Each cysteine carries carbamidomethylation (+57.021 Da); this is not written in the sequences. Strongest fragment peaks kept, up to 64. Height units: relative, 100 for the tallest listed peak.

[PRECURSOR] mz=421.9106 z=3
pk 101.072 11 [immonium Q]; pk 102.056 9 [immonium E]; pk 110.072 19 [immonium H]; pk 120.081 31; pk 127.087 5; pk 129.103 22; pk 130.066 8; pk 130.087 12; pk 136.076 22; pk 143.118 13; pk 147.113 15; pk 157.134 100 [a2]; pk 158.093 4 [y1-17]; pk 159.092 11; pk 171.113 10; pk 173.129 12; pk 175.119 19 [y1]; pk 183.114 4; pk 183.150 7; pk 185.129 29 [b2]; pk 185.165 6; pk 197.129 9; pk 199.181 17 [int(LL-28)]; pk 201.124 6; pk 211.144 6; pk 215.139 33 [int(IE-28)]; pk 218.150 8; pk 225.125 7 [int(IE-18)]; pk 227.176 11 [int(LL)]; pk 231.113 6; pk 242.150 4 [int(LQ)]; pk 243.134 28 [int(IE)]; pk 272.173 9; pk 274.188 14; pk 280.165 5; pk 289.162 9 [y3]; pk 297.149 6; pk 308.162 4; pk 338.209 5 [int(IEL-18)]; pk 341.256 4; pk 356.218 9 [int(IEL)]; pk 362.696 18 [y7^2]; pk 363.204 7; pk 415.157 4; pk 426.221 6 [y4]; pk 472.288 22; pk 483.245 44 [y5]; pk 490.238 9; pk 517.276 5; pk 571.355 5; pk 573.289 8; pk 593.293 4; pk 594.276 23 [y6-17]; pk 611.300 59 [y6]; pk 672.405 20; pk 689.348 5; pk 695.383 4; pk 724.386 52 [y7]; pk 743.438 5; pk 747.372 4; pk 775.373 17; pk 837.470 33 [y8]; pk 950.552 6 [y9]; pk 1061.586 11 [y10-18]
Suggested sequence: AIELLLQGHGGR
Match probability: 99%
Mods: none; Chemical formula: C55H94N18O16; Calculated monoisotopic mass: 1262.7095 Da; Error: +0.4 ppm; Cleavages seen: 9 of 11; From protein: ATP-dependent 6-phosphofructokinase (pfkA, A0A7H8UBM8); Location: 272-283; Taxon: Enterobacter cloacae; Measured neutral mass: 1262.710 Da; Termini: one end was not made by the enzyme; Order taken from the database: A1-I2

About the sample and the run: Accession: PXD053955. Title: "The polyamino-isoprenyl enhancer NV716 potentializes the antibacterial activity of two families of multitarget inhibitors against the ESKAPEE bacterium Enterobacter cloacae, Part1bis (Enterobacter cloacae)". Source organism: Enterobacter cloacae. Experimental condition: strain: ATCC 23355; material: cell lysate; extract: streptavidin enrichment of click-labelled proteins. Proteolytic enzyme: trypsin. Instrument | Q Exactive Plus. Processing: isotope clusters collapsed and converted to charge 1; other peaks left as measured.